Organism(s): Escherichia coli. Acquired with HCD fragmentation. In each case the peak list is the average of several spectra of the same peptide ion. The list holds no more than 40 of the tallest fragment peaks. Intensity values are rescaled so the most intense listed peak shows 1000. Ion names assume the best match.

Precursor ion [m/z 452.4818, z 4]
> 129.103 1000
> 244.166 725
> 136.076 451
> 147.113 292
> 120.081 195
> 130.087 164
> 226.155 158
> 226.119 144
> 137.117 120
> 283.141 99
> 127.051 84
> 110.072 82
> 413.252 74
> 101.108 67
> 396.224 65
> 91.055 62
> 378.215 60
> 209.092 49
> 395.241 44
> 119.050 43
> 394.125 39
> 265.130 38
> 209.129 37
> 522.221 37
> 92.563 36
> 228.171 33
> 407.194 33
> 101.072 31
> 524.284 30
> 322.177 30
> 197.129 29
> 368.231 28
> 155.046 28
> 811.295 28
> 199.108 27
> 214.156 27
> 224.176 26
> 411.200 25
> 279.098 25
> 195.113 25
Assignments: [(101.072, "immonium Q"), (101.108, "immonium K"), (129.103, "y1-H2O"), (130.087, "y1-NH3"), (136.076, "immonium Y"), (147.113, "y1"), (155.046, "b2-NH3"), (226.155, "y2-H2O"), (228.171, "internal VK"), (244.166, "y2"), (279.098, "internal YD"), (283.141, "b3-NH3"), (368.231, "b7-H2O++"), (394.125, "internal YDD"), (395.241, "b4-H2O"), (396.224, "b4-NH3"), (407.194, "internal KYD"), (413.252, "b4"), (522.221, "internal KYDD"), (524.284, "b5-NH3")]
Leading candidate: GNKLQIVKYDDACDPK
Match probability: 60%